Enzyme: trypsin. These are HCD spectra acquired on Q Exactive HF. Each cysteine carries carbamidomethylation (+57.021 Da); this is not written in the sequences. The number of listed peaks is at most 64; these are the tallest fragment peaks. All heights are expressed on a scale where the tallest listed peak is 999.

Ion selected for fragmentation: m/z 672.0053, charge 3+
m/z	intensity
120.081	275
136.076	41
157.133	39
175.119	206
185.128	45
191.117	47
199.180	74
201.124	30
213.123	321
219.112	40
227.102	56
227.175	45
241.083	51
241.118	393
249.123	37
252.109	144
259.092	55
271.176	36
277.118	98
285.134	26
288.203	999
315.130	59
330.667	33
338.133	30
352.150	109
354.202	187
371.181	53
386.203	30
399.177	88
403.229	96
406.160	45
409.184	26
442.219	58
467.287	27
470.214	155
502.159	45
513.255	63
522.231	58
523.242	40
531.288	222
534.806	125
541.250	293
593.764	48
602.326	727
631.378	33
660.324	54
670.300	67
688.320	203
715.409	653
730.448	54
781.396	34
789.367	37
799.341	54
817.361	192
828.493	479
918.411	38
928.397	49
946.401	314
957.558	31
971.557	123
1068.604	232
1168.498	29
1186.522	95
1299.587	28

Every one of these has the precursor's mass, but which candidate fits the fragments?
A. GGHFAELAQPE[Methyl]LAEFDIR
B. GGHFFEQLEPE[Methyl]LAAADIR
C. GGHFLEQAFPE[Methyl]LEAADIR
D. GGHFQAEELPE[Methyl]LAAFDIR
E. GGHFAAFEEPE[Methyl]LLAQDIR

E; GGHFAAFEEPE[Methyl]LLAQDIR.

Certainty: 90%
Peak labels:
imm(F) 120.081
internal LA-CO 157.133
y1 175.119
internal LA 185.128
internal FA-CO 191.117
internal LL-CO 199.180
internal PE[Methyl]-CO 213.123
internal FA 219.112
internal EP 227.102
internal LL 227.175
internal EE-H2O 241.083
internal PE[Methyl] 241.118
internal FE-CO 249.123
b3 252.109
internal EE 259.092
y2-NH3 271.176
internal FE 277.118
internal HF 285.134
y2 288.203
internal AQD 315.130
internal PE[Methyl]L 354.202
a4 371.181
y3-NH3 386.203
b4 399.177
y3 403.229
internal FEE 406.160
b8 2+ 409.184
a5 442.219
internal PE[Methyl]LL 467.287
b5 470.214
a6 513.255
b10 2+ 522.231
b6-H2O 523.242
y4 531.288
y9 2+ 534.806
b6 541.250
b11 2+ 593.764
y5 602.326
a7 660.324
b7 688.320
y6 715.409
a8 789.367
b8 817.361
y7 828.493
a9 918.411
b9-H2O 928.397
b9 946.401
y8 971.557
y9 1068.604
b11-H2O 1168.498
b11 1186.522